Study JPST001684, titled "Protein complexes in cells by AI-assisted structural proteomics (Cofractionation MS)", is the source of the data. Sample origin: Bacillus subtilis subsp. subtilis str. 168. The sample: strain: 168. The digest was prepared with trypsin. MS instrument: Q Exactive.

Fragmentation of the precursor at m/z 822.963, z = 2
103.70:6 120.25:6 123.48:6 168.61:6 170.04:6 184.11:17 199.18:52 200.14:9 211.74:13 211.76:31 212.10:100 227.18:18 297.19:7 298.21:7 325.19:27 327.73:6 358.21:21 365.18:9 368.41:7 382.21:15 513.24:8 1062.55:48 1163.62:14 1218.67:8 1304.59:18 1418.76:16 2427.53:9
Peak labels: 358.21 (y4), 1218.67 (y12), 1418.76 (y14 +AE), 227.18 (b2 +LI), 298.21 (b3 +A), 199.18 (a2), 212.10 (GPG internal), 325.19 (IGPG internal)
Rank 1: LIAEGVTTFIEIGPGK (prob. 0.90)
Theoretical neutral mass: 1643.9134 Da; Intensity explained: 51%; From protein: Malonyl CoA-acyl carrier protein transacylase (fabD, P71019); Measured neutral mass: 1643.911 Da; Stretches of unproven order: G5-I12, G13-K16